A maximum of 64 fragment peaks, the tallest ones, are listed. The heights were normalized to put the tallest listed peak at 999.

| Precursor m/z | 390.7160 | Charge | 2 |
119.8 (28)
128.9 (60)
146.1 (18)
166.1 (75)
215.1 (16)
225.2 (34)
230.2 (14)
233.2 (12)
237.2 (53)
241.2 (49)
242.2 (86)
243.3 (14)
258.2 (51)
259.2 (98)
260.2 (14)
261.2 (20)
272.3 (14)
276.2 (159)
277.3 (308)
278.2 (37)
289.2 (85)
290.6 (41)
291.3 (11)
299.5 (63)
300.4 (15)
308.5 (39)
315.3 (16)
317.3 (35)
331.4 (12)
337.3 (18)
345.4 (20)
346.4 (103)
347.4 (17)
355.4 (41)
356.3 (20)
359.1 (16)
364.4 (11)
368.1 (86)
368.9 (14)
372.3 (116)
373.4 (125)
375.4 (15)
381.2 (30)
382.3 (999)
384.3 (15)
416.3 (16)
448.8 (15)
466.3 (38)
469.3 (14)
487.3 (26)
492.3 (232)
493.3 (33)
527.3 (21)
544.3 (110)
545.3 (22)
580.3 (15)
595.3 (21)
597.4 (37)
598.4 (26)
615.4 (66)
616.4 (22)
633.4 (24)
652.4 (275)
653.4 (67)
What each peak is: 166.1 = y1 +F | 237.2 = y2 +A | 466.3 = y4 +TK | 595.3 = y5 +E | 652.4 = y6 +G | 544.3 = b5 | 615.4 = b6 +A | 289.2 = y5-18(2+) | 527.3 = b5-17 | 597.4 = b6-18 | 545.3 = b5 13C | 616.4 = b6 13C | 653.4 = y6 13C
Best candidate: KGETKAF
P(correct): 99%
PTMs: none; Theoretical neutral mass: 779.4178 Da; Matched intensity: 21%; Bonds covered: 5 of 6; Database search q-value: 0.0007; From protein: Heat shock 70 kDa protein 1A (HSPA1A, P0DMV8); Protein's organism: Homo sapiens; Neutral mass: 779.417 Da; Order not fixed by the main ion series: T4-K5

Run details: Source organism: Homo sapiens. Recorded for this sample: strain: Expi293F; material: purified protein from PI-PLC-released cell supernatant; genotype: transient expression of HA-NTNG2; extract: HA affinity purification, in-gel chymotrypsin digest. The proteins underwent chymotrypsin digestion. Acquisition instrument: LTQ Orbitrap Velos. Fragment m/z values are accurate only to about 0.5.